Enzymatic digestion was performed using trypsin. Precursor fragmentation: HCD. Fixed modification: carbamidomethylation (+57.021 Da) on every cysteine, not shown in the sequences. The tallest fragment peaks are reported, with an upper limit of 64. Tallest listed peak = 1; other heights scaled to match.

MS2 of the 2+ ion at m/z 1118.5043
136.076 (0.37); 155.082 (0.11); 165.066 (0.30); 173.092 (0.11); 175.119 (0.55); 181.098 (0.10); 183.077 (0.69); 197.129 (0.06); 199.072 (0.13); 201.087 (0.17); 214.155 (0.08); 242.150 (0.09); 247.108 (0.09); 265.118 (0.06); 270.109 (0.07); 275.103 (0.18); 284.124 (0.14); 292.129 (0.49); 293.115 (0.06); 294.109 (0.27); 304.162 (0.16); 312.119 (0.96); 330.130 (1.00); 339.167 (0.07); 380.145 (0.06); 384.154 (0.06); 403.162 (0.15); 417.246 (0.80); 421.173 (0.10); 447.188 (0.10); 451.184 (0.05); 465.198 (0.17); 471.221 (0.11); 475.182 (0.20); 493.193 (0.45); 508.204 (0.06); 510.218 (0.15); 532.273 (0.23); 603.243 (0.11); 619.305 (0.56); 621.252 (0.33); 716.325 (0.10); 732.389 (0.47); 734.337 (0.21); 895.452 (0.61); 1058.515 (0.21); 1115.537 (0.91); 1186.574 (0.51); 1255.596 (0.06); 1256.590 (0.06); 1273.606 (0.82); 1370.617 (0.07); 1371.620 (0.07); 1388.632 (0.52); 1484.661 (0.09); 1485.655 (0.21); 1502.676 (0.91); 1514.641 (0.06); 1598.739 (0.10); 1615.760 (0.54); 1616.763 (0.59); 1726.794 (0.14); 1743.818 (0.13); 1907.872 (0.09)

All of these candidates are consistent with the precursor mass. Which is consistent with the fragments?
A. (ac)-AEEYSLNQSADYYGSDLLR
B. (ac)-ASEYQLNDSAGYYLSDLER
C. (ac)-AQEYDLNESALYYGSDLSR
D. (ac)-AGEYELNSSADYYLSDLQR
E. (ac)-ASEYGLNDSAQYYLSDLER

B, that is, (ac)-ASEYQLNDSAGYYLSDLER.

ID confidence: high, 99%
Interpreted peaks: 136.08 (immonium Y) | 173.09 (a2) | 175.12 (y1) | 183.08 (b2-H2O) | 201.09 (b2) | 214.16 (internal QL-CO) | 242.15 (internal QL) | 265.12 (internal EY-CO) | 275.10 (internal EY-H2O) | 292.13 (internal YQ) | 293.12 (internal EY) | 304.16 (y2) | 312.12 (b3-H2O) | 330.13 (b3) | 380.15 (internal SEY) | 384.15 (internal GYY) | 403.16 (internal EYQ-H2O) | 417.25 (y3) | 421.17 (internal EYQ) | 465.20 (a4) | 471.22 (internal QLND) | 475.18 (b4-H2O) | 493.19 (b4) | 508.20 (internal SEYQ) | 532.27 (y4) | 603.24 (b5-H2O) | 619.31 (y5) | 621.25 (b5) | 716.33 (b6-H2O) | 732.39 (y6) | 734.34 (b6) | 895.45 (y7) | 1058.52 (y8) | 1115.54 (y9) | 1186.57 (y10) | 1255.60 (y11-H2O) | 1256.59 (y11-NH3) | 1273.61 (y11) | 1370.62 (y12-H2O) | 1371.62 (y12-H2O iso1) | 1388.63 (y12) | 1484.66 (y13-H2O) | 1485.66 (y13-NH3) | 1502.68 (y13) | 1598.74 (y14-NH3) | 1615.76 (y14) | 1616.76 (y14 iso1) | 1726.79 (y15-NH3) | 1743.82 (y15)